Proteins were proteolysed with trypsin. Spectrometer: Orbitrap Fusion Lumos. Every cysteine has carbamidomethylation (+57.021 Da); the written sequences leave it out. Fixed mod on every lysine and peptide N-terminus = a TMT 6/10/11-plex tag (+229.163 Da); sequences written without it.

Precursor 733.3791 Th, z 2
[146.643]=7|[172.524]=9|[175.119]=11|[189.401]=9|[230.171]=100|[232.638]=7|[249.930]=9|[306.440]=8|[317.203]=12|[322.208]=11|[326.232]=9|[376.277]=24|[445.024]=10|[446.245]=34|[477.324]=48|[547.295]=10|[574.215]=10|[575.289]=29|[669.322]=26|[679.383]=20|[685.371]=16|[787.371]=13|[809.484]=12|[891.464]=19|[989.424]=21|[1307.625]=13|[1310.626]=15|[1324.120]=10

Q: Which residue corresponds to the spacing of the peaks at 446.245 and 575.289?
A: The two peaks differ by 129.044; this matches glutamate (E), residue mass 129.043.

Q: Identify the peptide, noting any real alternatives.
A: SEEPDSDTK
Conf.: 99%

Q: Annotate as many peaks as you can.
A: whole tag 230.171; b1 317.203; y1 376.277; b2 446.245; y2 477.324; a3 547.295; b3 575.289; y4 679.383; b5 787.371; y6 891.464; b7 989.424

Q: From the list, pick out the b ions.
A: b1, b2, b3, b5 and b7.

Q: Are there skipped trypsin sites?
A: Missed cleavages: none.

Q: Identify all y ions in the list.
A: y1, y2, y4 and y6.

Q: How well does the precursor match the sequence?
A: The error is +5.9 ppm relative to the theoretical m/z of 733.3748.